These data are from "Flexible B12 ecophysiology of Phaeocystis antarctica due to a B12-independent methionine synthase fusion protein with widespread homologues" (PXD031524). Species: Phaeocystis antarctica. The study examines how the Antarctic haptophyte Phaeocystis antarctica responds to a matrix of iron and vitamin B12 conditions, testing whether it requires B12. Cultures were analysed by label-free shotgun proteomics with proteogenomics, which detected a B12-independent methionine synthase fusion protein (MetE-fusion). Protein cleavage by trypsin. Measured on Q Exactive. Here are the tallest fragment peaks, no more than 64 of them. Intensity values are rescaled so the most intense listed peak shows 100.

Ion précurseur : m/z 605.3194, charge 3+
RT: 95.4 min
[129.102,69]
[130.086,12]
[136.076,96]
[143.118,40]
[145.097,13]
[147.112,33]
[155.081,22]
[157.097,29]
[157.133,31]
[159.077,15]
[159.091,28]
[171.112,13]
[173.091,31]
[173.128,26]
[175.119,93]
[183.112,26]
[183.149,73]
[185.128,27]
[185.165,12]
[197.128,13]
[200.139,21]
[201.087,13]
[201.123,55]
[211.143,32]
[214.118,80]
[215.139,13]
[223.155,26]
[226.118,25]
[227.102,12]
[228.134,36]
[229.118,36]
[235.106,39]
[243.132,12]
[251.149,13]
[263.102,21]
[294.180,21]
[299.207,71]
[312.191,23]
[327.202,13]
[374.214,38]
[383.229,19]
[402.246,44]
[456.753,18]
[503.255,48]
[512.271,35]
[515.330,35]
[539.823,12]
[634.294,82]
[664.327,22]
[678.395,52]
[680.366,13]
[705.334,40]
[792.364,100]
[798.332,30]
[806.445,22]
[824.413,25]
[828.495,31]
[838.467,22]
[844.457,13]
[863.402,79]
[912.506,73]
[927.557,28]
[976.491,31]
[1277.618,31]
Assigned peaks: 129.102: a_2+ | 157.097: b_2+ | 175.119: y_1+ | 214.118: b_3+ | 228.134: internal GGI | 294.180: internal PIT-H2O | 299.207: a_4+ | 312.191: internal PIT | 327.202: b_4+ | 374.214: y_3+ | 383.229: internal PITA | 503.255: y_4+ | 512.271: internal PITAE | 634.294: y_5+ | 705.334: y_6+ | 792.364: y_7+ | 838.467: b_9+ | 863.402: y_8+ | 976.491: y_9+ | 1277.618: y_12+
Peptide: VGGIPITAELASAMEAQR [confident, 99%]
Precursor mass error: -2.2 ppm
Protein match: Lactate/malate dehydrogenase C-terminal domain-containing protein (PANT1444_LOCUS18925, A0A7S0NDM3)
Position in protein: 322-339
Protein's organism: Phaeocystis antarctica
Observed mass: 1812.936 Da